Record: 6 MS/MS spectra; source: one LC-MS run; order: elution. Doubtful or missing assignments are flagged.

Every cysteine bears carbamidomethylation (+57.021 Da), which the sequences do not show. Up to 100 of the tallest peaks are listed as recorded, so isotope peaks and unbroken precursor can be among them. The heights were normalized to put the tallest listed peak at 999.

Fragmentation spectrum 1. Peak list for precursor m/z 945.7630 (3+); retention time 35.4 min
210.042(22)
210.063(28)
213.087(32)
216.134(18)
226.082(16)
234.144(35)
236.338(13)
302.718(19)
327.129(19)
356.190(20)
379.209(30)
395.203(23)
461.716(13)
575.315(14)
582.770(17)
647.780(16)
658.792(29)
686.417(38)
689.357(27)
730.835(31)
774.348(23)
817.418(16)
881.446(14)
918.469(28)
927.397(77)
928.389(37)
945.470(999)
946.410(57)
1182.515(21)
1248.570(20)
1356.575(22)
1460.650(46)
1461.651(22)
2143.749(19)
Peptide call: VTTVHDNTASSSSSPDNSETQNNNLSK isolated at M+1 - 0.85
Modifications: none
Matched intensity: 17%
Taxon: Caenorhabditis elegans
Precursor neutral mass: 2834.267 Da (M+1 peak)
Peaks accounted for: y2-H2O at 216.13 | y2 at 234.14 | int. PDN at 327.13 | b9-NH3++ at 461.72 | y5 at 575.32 | y6 at 689.36 | y13++ at 730.84 | y14++ at 774.35 | y7 at 817.42 | y8 at 918.47 | y11 at 1248.57 | y13 at 1460.65 | y13 iso1 at 1461.65

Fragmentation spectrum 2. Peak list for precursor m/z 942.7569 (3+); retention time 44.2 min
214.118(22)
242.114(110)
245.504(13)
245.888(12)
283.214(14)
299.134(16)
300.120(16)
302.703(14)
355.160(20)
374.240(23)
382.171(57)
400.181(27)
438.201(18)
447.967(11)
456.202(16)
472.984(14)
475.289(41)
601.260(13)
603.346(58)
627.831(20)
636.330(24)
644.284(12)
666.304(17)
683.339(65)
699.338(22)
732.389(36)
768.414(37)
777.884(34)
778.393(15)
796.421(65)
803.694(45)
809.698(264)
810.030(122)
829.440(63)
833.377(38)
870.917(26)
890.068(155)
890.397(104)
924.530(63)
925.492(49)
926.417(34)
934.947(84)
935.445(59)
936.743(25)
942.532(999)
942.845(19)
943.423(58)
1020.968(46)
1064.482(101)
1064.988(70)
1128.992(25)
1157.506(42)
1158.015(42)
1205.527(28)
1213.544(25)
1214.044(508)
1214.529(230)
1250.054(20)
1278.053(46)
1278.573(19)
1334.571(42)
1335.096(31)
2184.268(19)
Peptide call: GTP[+15.9949]GAP[+15.9949]GESGDQGEQGDRGATGIAGPP[+15.9949]GER - 0.35
Precursor neutral mass: 2825.249 Da
Peaks accounted for: int. P[+15.9949]GA at 242.11 | int. GAP[+15.9949]G at 299.13 | int. P[+15.9949]GE at 300.12 | int. P[+15.9949]GAP[+15.9949] at 355.16 | b5-H2O at 382.17 | b5 at 400.18 | y13++ at 627.83 | y7 at 699.34 | y16++ at 777.88 | y16++ iso1 at 778.39 | y18++ at 870.92 | y28+++ at 890.07 | y28+++ iso1 at 890.40 | y19-NH3++ at 926.42 | y19++ at 934.95 | y19++ iso1 at 935.45 | precursor-H2O+++ at 936.74 | y21++ at 1020.97 | b23++ at 1064.48 | b23++ iso1 at 1064.99 | y23++ at 1128.99 | y24++ at 1157.51 | y24++ iso1 at 1158.02 | y25-NH3++ at 1205.53 | y25++ at 1214.04 | y27++ at 1278.05 | y28++ at 1334.57

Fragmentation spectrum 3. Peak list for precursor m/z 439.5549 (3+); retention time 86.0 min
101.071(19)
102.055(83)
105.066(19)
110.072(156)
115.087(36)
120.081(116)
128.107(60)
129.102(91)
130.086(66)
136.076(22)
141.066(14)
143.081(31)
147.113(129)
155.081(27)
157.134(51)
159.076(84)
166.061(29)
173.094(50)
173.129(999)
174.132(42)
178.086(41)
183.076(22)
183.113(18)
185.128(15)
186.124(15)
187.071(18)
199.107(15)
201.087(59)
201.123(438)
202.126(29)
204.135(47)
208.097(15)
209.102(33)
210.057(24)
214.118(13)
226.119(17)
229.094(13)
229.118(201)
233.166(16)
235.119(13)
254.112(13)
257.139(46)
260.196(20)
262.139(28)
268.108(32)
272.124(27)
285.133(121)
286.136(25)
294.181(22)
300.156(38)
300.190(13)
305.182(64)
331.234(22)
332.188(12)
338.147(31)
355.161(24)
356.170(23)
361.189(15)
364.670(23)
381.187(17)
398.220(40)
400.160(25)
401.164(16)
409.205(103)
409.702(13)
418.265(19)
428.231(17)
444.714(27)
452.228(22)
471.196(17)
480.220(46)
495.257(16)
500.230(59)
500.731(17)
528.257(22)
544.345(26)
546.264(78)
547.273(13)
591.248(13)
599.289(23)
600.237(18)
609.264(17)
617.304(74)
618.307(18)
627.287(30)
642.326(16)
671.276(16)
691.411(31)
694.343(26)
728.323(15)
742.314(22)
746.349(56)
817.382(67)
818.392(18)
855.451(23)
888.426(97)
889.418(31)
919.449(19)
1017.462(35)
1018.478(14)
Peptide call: SIVEAAEAHFDK - 0.99
Modifications: none
Mass error: +1.5 ppm
Matched intensity: 74%
Taxon: Caenorhabditis elegans
Precursor neutral mass: 1315.643 Da
Peptide ends: one end was not made by the enzyme
Peaks accounted for: E immonium at 102.06 | H immonium at 110.07 | int. AA-CO at 115.09 | F immonium at 120.08 | y1-H2O at 129.10 | y1-NH3 at 130.09 | int. AA at 143.08 | y1 at 147.11 | int. EA-CO at 173.09 | a2 at 173.13 | a2 iso1 at 174.13 | int. EA-H2O at 183.08 | b2-H2O at 183.11 | int. EA at 201.09 | b2 at 201.12 | b2 iso1 at 202.13 | int. AH at 209.10 | int. VE at 229.12 | int. EAA-H2O at 254.11 | int. HF-CO at 257.14 | y2 at 262.14 | int. EAA at 272.12 | int. HF at 285.13 | int. HF iso1 at 286.14 | y5-H2O++ at 300.16 | b3 at 300.19 | int. EAH at 338.15 | int. AHF at 356.17 | y6-H2O++ at 364.67 | int. HFD at 400.16 | int. EAAE at 401.16 | y3 at 409.21 | y8++ at 444.71 | int. AHFD at 471.20 | y9-H2O++ at 500.23 | y9-H2O++ iso1 at 500.73 | b10++ at 528.26 | y4 at 546.26 | y4 iso1 at 547.27 | y5-H2O at 599.29 | y5 at 617.30 | y5 iso1 at 618.31 | y6-H2O at 728.32 | y6 at 746.35 | y7 at 817.38 | y7 iso1 at 818.39 | y8 at 888.43 | y9 at 1017.46

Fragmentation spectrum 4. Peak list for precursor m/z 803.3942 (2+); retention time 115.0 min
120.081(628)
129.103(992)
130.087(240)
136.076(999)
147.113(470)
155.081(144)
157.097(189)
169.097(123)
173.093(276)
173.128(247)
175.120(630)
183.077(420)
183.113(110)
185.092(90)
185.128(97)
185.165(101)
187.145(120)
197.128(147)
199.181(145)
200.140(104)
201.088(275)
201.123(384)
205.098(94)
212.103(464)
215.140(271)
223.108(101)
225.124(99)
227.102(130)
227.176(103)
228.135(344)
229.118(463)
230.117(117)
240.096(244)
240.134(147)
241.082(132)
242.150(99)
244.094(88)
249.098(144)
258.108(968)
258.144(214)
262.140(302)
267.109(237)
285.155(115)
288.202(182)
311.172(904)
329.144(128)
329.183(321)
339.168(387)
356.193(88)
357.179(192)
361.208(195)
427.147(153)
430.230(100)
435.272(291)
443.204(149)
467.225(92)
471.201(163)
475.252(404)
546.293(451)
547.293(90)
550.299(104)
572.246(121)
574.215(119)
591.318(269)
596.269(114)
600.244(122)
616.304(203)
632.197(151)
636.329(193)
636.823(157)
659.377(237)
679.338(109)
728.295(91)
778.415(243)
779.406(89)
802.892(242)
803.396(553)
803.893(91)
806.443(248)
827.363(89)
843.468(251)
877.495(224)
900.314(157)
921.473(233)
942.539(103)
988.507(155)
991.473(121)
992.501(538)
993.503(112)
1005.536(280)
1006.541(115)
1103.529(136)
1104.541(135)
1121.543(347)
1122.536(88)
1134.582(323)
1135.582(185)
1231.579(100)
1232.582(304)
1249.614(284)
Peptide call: FGEHEQVVEDFLR isolated at M+1 - 0.99
Modifications: none
Matched intensity: 23%
Taxon: Caenorhabditis elegans
Precursor neutral mass: 1604.774 Da (M+1 peak)
Peaks accounted for: F immonium at 120.08 | y1 at 175.12 | b2 at 205.10 | y2 at 288.20 | y7-H2O++ at 430.23 | y3 at 435.27 | a4 at 443.20 | b4 at 471.20 | y4 at 550.30 | a5 at 572.25 | b5 at 600.24 | y10++ at 636.33 | y5 at 679.34 | b6 at 728.30 | y6 at 778.42 | precursor++ at 802.89 | precursor++ iso1 at 803.40 | precursor++ iso2 at 803.89 | b7 at 827.36 | y7 at 877.50 | y8-NH3 at 988.51 | y8 at 1005.54 | y8 iso1 at 1006.54 | y9 at 1134.58 | y9 iso1 at 1135.58

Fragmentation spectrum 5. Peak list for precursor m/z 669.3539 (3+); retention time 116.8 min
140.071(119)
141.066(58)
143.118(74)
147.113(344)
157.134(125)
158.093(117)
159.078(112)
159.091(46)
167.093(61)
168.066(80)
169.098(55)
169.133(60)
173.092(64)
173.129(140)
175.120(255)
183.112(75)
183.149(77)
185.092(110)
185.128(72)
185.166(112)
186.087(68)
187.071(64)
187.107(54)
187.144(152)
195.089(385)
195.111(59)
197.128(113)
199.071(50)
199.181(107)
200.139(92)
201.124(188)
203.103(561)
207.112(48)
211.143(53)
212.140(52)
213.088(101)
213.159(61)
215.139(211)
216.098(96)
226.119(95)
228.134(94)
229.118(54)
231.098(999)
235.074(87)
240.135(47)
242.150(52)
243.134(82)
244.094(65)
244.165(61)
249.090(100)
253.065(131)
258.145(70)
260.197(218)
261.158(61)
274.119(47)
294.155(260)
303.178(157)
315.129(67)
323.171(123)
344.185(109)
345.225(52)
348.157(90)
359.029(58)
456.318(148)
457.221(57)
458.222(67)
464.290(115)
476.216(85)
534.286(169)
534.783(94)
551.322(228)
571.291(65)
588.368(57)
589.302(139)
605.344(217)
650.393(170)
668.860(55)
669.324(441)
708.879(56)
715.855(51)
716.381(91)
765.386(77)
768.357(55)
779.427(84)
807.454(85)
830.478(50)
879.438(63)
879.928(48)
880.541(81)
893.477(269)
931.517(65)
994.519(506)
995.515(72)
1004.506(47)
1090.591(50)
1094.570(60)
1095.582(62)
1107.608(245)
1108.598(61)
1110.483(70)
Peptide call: M[+15.9949]TVQLPPQYTNQGSLALK isolated at M+1 - 0.90
Modifications: oxidation on M1
Matched intensity: 13%
Taxon: Caenorhabditis elegans
Precursor neutral mass: 2005.040 Da (M+1 peak)
Peaks accounted for: y1 at 147.11 | b2-CH4SO at 185.09 | b2 at 249.09 | y2 at 260.20 | b3 at 348.16 | b4 at 476.22 | b5-H2O at 571.29 | y6 at 588.37 | b5 at 589.30 | y13++ at 708.88 | b7-H2O at 765.39 | y8 at 830.48 | y9 at 931.52 | y10 at 1094.57 | y10 iso1 at 1095.58

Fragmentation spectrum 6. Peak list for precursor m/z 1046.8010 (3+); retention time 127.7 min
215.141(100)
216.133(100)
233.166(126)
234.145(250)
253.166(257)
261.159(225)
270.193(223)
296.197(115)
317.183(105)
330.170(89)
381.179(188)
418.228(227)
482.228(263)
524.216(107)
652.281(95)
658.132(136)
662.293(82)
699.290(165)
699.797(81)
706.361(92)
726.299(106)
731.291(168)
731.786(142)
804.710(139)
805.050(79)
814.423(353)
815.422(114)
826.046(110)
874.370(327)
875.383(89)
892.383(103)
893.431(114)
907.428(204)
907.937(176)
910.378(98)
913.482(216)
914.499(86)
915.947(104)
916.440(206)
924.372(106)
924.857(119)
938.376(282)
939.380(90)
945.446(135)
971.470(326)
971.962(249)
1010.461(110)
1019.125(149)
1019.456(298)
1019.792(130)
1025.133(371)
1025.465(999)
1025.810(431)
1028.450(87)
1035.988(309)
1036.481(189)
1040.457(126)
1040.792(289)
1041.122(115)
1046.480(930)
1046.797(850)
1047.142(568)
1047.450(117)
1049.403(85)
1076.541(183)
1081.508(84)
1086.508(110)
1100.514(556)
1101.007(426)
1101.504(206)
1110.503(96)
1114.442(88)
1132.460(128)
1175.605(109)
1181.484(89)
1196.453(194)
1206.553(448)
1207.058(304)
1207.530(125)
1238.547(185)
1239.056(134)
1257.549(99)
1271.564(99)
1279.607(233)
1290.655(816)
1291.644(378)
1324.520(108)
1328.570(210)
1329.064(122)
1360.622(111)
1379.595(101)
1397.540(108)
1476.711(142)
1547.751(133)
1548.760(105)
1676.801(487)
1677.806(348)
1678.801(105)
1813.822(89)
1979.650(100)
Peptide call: IRPFNADVYVDWAEHQEEPDEDTM[+15.9949]SK isolated at M+1 - 0.99
Modifications: oxidation on M24
Matched intensity: 55%
Taxon: Caenorhabditis elegans
Precursor neutral mass: 3137.381 Da (M+1 peak)
Peaks accounted for: y2-H2O at 216.13 | y2 at 234.15 | b2-NH3 at 253.17 | b2 at 270.19 | y3-CH4SO at 317.18 | y3 at 381.18 | y4-CH4SO at 418.23 | y4 at 482.23 | y6-CH4SO at 662.29 | y12-CH4SO++ at 699.29 | y12-CH4SO++ iso1 at 699.80 | y6 at 726.30 | y12++ at 731.29 | b7 at 814.42 | b7 iso1 at 815.42 | b15++ at 907.43 | b15++ iso1 at 907.94 | b8 at 913.48 | y15++ at 924.37 | y8 at 938.38 | y8 iso1 at 939.38 | b16++ at 971.47 | precursor-CH4SO+++ at 1025.13 | precursor-CH4SO+++ iso1 at 1025.47 | b17++ at 1035.99 | precursor-H2O+++ at 1040.46 | precursor-NH3+++ at 1040.79 | precursor-NH3+++ iso1 at 1041.12 | y9-H2O at 1049.40 | b9 at 1076.54 | b18++ at 1100.51 | b18++ iso1 at 1101.01 | b18++ iso2 at 1101.50 | y10-CH4SO at 1132.46 | b10 at 1175.61 | y10 at 1196.45 | b20++ at 1206.55 | b20++ iso1 at 1207.06 | b11 at 1290.66 | y11 at 1324.52 | b22++ at 1328.57 | b22++ iso1 at 1329.06 | b12 at 1476.71 | b13 at 1547.75 | b13 iso1 at 1548.76 | b14 at 1676.80 | b14 iso1 at 1677.81 | b14 iso2 at 1678.80

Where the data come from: Species listed for the study: Caenorhabditis elegans and Homo sapiens. The digestion used trypsin. Instrument: Q Exactive HF (fragmentation by HCD).